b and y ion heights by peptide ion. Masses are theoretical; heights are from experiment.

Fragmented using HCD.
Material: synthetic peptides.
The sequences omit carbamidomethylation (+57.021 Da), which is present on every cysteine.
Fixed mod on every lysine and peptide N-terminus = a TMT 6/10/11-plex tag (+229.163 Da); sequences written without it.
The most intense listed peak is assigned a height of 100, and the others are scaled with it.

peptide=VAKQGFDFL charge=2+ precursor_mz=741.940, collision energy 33
279.170	1 <y2+>
329.239	9 <b1+>
400.276	3 <b2+>
443.300	7 <b4++>
471.810	4 <b5++>
545.345	8 <b6++>
602.858	100 <b7++>
676.392	19 <b8++>
757.534	2 <b3+>
1083.604	2 <y7+>
1154.641	5 <y8+>

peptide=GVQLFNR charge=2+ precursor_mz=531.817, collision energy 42
175.119	99 <y1+>
287.192	32 <b1+>
289.162	12 <y2+>
386.260	49 <b2+>
436.230	9 <y3+>
514.319	100 <b3+>
549.314	7 <y4+>
627.403	40 <b4+>
677.373	6 <y5+>
774.471	8 <b5+>
776.441	3 <y6+>

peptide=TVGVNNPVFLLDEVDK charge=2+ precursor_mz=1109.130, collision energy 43
331.218	76 <b1+>
376.276	100 <y1+>
430.286	44 <b2+>
487.308	87 <b3+>
491.303	26 <y2+>
586.376	33 <b4+>
590.371	16 <y3+>
700.419	41 <b5+>
702.403	2 <y10++>
719.414	26 <y4+>
814.462	51 <b6+>
834.441	11 <y5+>
894.491	2 <y14++>
911.515	10 <b7+>
947.525	12 <y6+>
1010.583	10 <b8+>
1060.609	7 <y7+>
1157.652	4 <b9+>
1207.677	6 <y8+>
1270.736	2 <b10+>
1403.798	6 <y10+>

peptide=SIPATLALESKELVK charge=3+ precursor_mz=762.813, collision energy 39
317.202	100 <b1+>
376.276	57 <y1+>
430.286	99 <b2+>
475.344	20 <y2+>
527.339	1 <b3+>
537.868	6 <y5++>
581.384	28 <y6++>
588.428	17 <y3+>
598.376	9 <b4+>
645.905	11 <y7++>
699.424	15 <b5+>
702.447	10 <y8++>
717.471	12 <y4+>
737.966	9 <y9++>
785.484	5 <b11++>
794.508	9 <y10++>
812.508	7 <b6+>
845.032	6 <y11++>
850.006	11 <b12++>
880.550	4 <y12++>
883.545	10 <b7+>
906.548	10 <b13++>
929.077	56 <y13++>
956.082	6 <b14++>
985.619	5 <y14++>
996.629	4 <b8+>
1074.729	2 <y5+>
1125.672	4 <b9+>
1161.761	5 <y6+>
1290.803	4 <y7+>
1403.887	2 <y8+>
1474.925	2 <y9+>

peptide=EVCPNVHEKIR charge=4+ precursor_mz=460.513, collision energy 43
175.119	30 <y1+>
288.203	4 <y2+>
304.526	6 <y5+++>
323.234	9 <y3++>
359.213	100 <b1+>
387.755	18 <y4++>
456.285	34 <y5++>
458.281	79 <b2+>
505.819	17 <y6++>
562.841	14 <y7++>
611.367	12 <y8++>
618.312	34 <b3+>
645.461	3 <y3+>
691.382	1 <y9++>
774.503	4 <y4+>
829.408	6 <b5+>
911.562	2 <y5+>

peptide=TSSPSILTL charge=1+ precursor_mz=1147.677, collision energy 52
132.102	2 <y1+>
233.150	3 <y2+>
331.218	100 <b1+>
346.234	12 <y3+>
418.250	71 <b2+>
505.282	39 <b3+>
602.335	2 <b4+>
689.367	5 <b5+>